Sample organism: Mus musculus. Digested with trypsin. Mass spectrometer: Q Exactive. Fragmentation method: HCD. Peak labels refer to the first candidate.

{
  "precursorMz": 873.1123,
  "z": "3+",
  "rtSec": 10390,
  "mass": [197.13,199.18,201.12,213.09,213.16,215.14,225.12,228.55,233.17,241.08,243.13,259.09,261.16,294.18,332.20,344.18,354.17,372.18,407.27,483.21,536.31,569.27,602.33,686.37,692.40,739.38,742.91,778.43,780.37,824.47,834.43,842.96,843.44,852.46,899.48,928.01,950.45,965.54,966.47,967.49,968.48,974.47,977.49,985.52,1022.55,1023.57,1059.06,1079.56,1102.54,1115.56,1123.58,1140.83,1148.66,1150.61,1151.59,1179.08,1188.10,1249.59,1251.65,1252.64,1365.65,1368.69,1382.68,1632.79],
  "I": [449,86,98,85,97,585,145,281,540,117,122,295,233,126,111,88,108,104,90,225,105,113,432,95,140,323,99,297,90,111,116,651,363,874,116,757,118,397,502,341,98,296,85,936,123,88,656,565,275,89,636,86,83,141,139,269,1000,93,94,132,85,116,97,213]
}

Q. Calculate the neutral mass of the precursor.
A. First m/z − 1.00728, then × 3: 2616.315 Da.

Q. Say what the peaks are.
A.
internal TV	201.12
a_2	215.14
b_2-H2O	225.12
internal EE-H2O	241.08
b_2	243.13
internal EE	259.09
a_3	344.18
b_3-H2O	354.17
b_3	372.18
b_4-H2O	483.21
y_6	602.33
y_13^2	686.37
y_14^2	742.91
y_15^2	778.43
y_16^2	842.96
y_18^2	928.01
b_17-NH3^2	950.45
y_19^2	985.52
y_20^2	1059.06
y_11	1102.54
y_21^2	1123.58
y_22-H2O^2	1179.08
y_22^2	1188.10

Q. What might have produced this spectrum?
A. {"EIEEFDGLEALRLEGNTVGVEAAR": "99%"}

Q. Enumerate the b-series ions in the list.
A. b2 and b3.

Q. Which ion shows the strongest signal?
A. The ion observed at m/z 1188.10 is y_22^2. It represents the last 22 residues (EEFDGLEALRLEGNTVGVEAAR), charge 2+.